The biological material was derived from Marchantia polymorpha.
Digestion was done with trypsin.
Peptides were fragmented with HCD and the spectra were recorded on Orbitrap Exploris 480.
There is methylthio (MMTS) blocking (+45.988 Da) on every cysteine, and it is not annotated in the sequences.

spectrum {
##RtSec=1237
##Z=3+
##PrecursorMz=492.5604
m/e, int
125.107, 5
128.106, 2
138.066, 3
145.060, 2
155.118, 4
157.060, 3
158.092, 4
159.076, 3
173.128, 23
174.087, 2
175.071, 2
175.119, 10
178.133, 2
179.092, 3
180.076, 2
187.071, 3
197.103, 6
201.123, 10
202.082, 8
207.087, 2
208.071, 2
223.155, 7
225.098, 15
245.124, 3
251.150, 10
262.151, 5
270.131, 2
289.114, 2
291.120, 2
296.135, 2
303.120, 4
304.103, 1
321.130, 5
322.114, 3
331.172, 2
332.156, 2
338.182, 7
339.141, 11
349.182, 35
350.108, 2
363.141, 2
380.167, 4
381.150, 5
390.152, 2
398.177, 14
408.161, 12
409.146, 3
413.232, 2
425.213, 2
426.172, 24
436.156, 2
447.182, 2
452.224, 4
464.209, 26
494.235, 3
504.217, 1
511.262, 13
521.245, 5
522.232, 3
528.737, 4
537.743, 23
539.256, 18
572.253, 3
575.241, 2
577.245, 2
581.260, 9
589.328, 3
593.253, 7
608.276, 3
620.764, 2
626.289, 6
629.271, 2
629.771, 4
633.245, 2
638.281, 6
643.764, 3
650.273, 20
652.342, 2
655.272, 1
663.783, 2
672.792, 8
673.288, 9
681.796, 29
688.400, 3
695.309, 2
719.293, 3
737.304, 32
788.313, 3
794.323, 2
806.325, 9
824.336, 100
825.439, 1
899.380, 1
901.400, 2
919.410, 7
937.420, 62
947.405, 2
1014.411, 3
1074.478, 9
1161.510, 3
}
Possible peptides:
1) LSNSHLSSGEDSSR (confidence 99%)
Mods: none; Elemental formula: C57H94N20O26; Calculated mass: 1474.6648 Da; Precursor mass error: -3.7 ppm; Matched intensity: 83%; Bond coverage: 13 of 13; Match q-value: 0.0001; Protein: NPH3 domain-containing protein (Mp_5g17270, A0AAF6BJA3); Residues: 971-984; Observed mass: 1474.659 Da
Fragment matches:
175.119  y1 +R
262.151  y2 +S
349.182  y3 +S
464.209  y4 +D
593.253  y5 +E
650.273  y6 +G
737.304  y7 +S
824.336  y8 +S
937.420  y9 +L
1074.478  y10 +H
537.743  y10++
1161.510  y11 +S
581.260  y11++
638.281  y12++ +N
681.796  y13++ +S
201.123  b2 +LS
539.256  b5 +NSH
270.131  b5++
652.342  b6 +L
158.092  y1-NH3
245.124  y2-NH3
331.172  y3-H2O
332.156  y3-NH3
447.182  y4-NH3
575.241  y5-H2O
633.245  y6-NH3
719.293  y7-H2O
806.325  y8-H2O
919.410  y9-H2O
528.737  y10-H2O++
572.253  y11-H2O++
629.271  y12-H2O++
629.771  y12-NH3++
672.792  y13-H2O++
673.288  y13-NH3++
521.245  b5-H2O
522.232  b5-NH3
173.128  a2
511.262  a5
145.060  internal-SG
157.060  internal-SS-H2O
159.076  internal-GE-CO
174.087  internal-SN-CO
175.071  internal-SS
187.071  internal-GE
197.103  internal-SH-CO
202.082  internal-SN
207.087  internal-SH-H2O
223.155  internal-HL-CO
225.098  internal-SH
251.150  internal-HL
289.114  internal-SNS
321.130  internal-NSH-H2O
338.182  internal-SHL
339.141  internal-NSH
425.213  internal-SHLS
426.172  internal-SNSH
452.224  internal-NSHL